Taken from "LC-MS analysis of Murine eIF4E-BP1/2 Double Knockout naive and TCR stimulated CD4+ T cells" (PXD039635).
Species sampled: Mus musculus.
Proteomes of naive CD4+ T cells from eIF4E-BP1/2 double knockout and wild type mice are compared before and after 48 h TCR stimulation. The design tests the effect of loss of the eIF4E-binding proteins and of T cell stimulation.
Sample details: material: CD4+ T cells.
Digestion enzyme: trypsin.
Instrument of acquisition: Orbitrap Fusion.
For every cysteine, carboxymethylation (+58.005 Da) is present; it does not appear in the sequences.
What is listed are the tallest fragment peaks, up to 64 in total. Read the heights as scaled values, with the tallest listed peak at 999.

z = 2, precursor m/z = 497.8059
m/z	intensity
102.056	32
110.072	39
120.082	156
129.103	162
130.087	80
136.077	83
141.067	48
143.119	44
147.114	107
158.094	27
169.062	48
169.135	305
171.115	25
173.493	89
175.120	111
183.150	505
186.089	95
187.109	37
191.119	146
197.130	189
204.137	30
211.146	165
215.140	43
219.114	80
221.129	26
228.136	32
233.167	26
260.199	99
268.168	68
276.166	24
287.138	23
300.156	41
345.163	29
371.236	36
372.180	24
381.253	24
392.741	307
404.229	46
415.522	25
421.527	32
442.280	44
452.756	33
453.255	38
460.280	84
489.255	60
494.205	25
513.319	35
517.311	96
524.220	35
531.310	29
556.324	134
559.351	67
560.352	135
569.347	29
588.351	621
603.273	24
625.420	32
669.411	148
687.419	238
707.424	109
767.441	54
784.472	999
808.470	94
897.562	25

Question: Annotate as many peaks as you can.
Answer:
- 143.119: internal VA-28
- 158.094: y1-17
- 169.135: internal PV-28
- 171.115: internal VA
- 175.120: y1
- 183.150: a2
- 197.130: internal PV
- 211.146: b2
- 268.168: internal PVA
- 276.166: y2
- 381.253: internal LPVA
- 392.741: y7^2
- 404.229: y3
- 517.311: y4
- 588.351: y5
- 669.411: y6-18
- 687.419: y6
- 767.441: y7-17
- 784.472: y7
- 897.562: y8

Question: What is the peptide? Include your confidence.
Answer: PLPVALQTR [99%]

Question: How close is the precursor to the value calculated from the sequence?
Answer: Calculated m/z 497.8058 implies an error of +0.1 ppm.

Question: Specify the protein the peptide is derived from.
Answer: Polyglutamine-binding protein 1 (Pqbp1, Q91VJ5), residues 2 to 10.